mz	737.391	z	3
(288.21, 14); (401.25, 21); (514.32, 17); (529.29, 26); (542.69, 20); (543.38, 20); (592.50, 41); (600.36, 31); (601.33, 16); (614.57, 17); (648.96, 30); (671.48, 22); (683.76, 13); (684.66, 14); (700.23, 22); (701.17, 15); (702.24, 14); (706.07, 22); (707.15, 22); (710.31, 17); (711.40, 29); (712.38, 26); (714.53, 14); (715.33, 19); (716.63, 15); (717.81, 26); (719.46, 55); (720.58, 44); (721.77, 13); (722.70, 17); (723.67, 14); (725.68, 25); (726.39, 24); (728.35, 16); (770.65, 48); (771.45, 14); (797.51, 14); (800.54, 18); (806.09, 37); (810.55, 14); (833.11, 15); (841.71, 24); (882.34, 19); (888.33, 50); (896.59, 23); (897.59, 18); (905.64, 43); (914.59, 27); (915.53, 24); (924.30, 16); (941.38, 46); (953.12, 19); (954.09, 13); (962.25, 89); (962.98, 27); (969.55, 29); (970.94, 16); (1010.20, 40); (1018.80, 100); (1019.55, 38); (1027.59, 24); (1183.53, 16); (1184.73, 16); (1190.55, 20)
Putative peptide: (cam)-HILGFDTGDAVLNEAAQILR
Reliability: possible
Next best: H(cam)ILGFDTGDAVLNEAAQILR (unlikely); HILGFDTGD(cam)AVLNEAAQILR (unlikely)
Precursor neutral mass: 2209.151 Da
Assigned peaks (top candidate): 288.21 -> y2+, 401.25 -> y3+, 514.32 -> y9++, 529.29 -> y4+, 542.69 -> b10++, 592.50 -> b11++, 600.36 -> y5+, 601.33 -> y5+ isotope, 648.96 -> b12++, 671.48 -> y6+, 706.07 -> b13++, 770.65 -> b14++, 800.54 -> y7+, 806.09 -> b15++, 896.59 -> b17-H2O++ or y8-H2O+, 905.64 -> b17++, 914.59 -> y8+, 953.12 -> b18-H2O++, 962.25 -> b18++, 1018.80 -> b19++, 1027.59 -> y9+, 1183.53 -> b11+

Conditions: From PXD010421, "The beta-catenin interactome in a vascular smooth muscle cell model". The material is from Rattus norvegicus. Sample details: strain: A10 (ATCC CRL-1476); material: aortic vascular smooth muscle cells; medium: high glucose DMEM with 10% fetal bovine serum; treatment: rabbit serum control pull-down; extract: immunoprecipitate eluate. Cleaved with trypsin. How were the spectra acquired? On LTQ Orbitrap Elite, using CID. Expect fragment mass errors of up to 0.5 m/z.